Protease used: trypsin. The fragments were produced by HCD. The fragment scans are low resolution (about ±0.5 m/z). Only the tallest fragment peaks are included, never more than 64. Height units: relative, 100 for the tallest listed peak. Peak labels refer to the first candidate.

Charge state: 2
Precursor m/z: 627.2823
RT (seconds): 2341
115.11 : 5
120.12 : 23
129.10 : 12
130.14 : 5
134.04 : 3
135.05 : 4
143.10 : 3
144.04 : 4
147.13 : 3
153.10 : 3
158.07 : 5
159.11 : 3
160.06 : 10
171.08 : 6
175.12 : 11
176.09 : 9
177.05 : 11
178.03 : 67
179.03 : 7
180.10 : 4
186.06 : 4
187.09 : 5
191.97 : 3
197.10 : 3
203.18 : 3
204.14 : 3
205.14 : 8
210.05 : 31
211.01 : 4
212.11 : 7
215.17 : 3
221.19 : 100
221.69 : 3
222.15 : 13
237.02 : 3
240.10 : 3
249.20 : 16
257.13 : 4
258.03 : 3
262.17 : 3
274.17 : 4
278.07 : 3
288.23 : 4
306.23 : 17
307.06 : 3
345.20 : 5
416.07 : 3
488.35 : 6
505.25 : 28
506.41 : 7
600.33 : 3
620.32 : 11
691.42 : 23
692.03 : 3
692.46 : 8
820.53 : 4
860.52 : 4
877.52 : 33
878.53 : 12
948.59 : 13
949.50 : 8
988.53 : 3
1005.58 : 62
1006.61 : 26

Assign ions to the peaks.
175.12 y(1), 345.20 y(3), 505.25 y(4), 620.32 y(5), 691.42 y(6), 820.53 y(7), 877.52 y(8), 948.59 y(9), 1005.58 y(10), 249.20 b(2), 306.23 b(3), 488.35 y(4)-NH3, 860.52 y(8)-NH3, 988.53 y(10)-NH3, 221.19 a(2), 120.12 imm(F), 506.41 y(4) isotope, 878.53 y(8) isotope, 949.50 y(9) isotope, 1006.61 y(10) isotope

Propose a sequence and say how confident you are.
TFGAGEADC[+57.0215]GLR, 99%

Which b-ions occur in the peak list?
b2 and b3.

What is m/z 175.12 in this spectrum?
The annotation at m/z 175.12 is y(1), which stands for the last residue (R), charge 1+.

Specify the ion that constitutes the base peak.
For m/z 221.19, the assignment is a(2): the first 2 residues (TF), charge 1+, minus CO.